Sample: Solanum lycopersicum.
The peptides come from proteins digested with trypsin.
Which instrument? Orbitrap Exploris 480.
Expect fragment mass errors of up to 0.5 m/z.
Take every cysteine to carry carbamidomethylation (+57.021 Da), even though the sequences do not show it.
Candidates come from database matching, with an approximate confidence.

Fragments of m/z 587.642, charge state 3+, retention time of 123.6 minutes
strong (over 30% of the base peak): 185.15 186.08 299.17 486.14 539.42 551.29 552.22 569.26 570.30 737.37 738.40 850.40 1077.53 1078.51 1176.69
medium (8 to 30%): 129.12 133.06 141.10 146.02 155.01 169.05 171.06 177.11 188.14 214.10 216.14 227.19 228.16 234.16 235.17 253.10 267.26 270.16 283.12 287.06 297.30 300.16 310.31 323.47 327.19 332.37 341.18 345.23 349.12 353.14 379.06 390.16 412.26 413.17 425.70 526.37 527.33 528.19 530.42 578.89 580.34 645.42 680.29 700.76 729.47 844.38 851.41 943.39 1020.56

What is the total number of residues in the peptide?
Residue count: 17.

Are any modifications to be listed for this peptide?
Yes, record acetylation on the N-terminus.

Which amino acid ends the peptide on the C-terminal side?
Lysine [K].

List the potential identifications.
[+42.0106]-MLGQLVGGLIGGHHDSK (99%)

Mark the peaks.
{"y2+": 234.16, "y3+": 349.12, "y4+": 486.14, "y6+": 680.29, "y7+": 737.37, "y8+": 850.40, "y8++": 425.70, "y10+": 1020.56, "y11+": 1077.53, "y11++": 539.42, "y12+": 1176.69, "y13++": 645.42, "b2+": 287.06, "y1-H2O+": 129.12, "y2-H2O+": 216.14, "a1+": 146.02, "y7+ isotope": 738.40, "y8+ isotope": 851.41, "y11+ isotope": 1078.51}

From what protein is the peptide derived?
Linoleate 9S-lipoxygenase A (LOX1.1, P38415), residues 1 to 17.